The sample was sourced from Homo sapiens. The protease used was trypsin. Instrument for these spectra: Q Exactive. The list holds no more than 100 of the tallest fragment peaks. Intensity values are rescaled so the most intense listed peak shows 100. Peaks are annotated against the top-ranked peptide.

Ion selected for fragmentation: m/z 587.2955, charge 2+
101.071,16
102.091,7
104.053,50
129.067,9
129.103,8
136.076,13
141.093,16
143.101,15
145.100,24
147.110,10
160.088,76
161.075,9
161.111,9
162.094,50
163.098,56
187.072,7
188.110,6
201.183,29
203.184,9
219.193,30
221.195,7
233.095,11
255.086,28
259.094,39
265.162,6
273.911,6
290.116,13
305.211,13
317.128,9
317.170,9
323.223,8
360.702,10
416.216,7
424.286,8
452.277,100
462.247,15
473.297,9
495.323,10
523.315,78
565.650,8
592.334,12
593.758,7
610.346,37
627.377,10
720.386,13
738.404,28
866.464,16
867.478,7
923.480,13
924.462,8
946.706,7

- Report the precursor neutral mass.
  Take the m/z, subtract 1.00728, multiply what remains by 2, and you get 1172.576 Da.

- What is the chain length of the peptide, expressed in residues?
  Length: 8 residues.

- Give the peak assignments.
  101.071 -> imm. Q, 104.053 -> imm. M, 233.095 -> y2-H2O, 290.116 -> y3-H2O, 305.211 -> tag ion, 317.128 -> int(QGM), 424.286 -> a1, 452.277 -> b1, 495.323 -> a2, 523.315 -> b2, 592.334 -> b3-H2O, 610.346 -> b3, 738.404 -> b4, 866.464 -> b5, 923.480 -> b6

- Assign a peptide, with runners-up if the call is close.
  [iTRAQ8plex]-FASQQGMT
Posterior probability: 98%
Close rivals: none

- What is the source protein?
  Calponin-1 (CNN1, P51911), residues 173 to 180.